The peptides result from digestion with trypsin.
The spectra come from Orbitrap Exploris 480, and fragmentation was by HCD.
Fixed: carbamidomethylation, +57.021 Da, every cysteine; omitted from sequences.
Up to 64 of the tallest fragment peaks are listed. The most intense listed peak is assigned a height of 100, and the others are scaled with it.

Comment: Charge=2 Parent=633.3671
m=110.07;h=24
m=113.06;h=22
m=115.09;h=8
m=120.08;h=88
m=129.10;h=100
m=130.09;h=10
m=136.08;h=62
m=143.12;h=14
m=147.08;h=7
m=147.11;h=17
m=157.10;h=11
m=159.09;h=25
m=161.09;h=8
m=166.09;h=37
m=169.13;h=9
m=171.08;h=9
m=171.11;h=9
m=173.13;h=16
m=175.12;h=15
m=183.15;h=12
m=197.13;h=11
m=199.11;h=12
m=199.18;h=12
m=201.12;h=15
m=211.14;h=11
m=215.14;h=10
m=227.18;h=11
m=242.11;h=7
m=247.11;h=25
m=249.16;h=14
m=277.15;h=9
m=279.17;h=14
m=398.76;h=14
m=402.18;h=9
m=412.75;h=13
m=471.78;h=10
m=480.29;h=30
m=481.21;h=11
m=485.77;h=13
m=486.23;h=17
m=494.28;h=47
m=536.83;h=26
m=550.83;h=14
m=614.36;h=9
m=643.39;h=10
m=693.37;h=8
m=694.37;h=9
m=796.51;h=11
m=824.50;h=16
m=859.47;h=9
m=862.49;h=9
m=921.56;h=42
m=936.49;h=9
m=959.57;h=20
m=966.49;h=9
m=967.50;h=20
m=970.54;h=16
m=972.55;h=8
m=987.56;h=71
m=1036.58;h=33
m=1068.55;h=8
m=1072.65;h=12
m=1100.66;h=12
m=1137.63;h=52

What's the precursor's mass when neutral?
Subtract 1.00728 from the m/z and multiply the result by 2: 1264.720 Da.

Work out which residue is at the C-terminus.
Phenylalanine [F].

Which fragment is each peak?
mz,ion
120.08,imm(F)
987.56,b8
136.08,imm(Y)
1137.63,y9
494.28,b8^2+
921.56,y7
166.09,y1
1036.58,y8
959.57,a8
824.50,b7
970.54,b8-NH3
279.17,y2
249.16,IY-CO internal
550.83,b9^2+
485.77,b8-NH3^2+
412.75,b7^2+
1072.65,a9
1100.66,b9
183.15,PI-CO internal
211.14,PI internal
796.51,a7
614.36,b5
277.15,IY internal

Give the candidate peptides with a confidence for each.
KTDLRPIYIF
Probability: 99%

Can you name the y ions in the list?
y1, y2, y7, y8 and y9.

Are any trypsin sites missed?
Missed cleavage count: 1; located after K1.

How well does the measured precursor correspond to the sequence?
With a calculated m/z of 633.3663, the error comes to +1.3 ppm.